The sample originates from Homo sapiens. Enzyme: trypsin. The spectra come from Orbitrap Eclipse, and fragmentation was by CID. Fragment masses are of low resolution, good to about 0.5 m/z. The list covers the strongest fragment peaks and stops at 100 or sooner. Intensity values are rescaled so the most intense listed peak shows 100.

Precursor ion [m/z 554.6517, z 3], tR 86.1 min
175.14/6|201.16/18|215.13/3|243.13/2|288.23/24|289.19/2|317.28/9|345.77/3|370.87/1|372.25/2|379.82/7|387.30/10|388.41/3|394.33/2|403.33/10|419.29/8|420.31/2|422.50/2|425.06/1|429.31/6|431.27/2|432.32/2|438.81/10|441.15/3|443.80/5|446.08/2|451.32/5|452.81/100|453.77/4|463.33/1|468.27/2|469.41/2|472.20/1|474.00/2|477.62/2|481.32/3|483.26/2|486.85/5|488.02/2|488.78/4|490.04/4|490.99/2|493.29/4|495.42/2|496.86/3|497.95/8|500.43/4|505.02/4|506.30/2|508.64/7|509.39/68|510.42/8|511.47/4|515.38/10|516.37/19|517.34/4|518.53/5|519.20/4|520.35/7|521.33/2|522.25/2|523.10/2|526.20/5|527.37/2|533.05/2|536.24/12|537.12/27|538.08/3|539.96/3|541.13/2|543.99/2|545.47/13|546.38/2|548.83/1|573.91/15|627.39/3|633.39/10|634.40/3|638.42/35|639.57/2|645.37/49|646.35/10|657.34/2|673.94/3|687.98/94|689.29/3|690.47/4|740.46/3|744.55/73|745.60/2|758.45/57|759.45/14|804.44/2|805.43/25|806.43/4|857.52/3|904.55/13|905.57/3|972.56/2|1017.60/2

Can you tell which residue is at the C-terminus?
Residue: arginine (R).

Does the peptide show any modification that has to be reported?
Yes, the following: a TMTpro tag on the N-terminus.

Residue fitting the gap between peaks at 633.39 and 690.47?
The separation is 57.08, consistent with glycine (G) at residue mass 57.02.

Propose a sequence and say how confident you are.
(+304.21)-SAGIGDVLEEVIR
Confidence: 99%

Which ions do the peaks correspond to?
452.81 b7(2+); 687.98 b11(2+); 744.55 b12(2+); 509.39 b8(2+); 758.45 y6; 645.37 y5; 638.42 b10(2+); 805.43 b6; 288.23 y2; 516.37 y4; 573.91 b9(2+); 759.45 y6 M+1; 904.55 b7; 403.33 b6(2+); 387.30 y3; 633.39 b4; 646.35 y5 M+1; 515.38 y9(2+); 317.28 b4(2+); 379.82 y6(2+); 520.35 b3; 175.14 y1; 429.31 y7(2+); 486.85 y8(2+); 806.43 b6 M+1; 517.34 y4 M+1; 690.47 b5; 857.52 y7; 740.46 y6-H2O; 905.57 b7 M+1; 388.41 y3 M+1; 634.40 b4 M+1; 521.33 b3 M+1; 972.56 y8; 1017.60 b8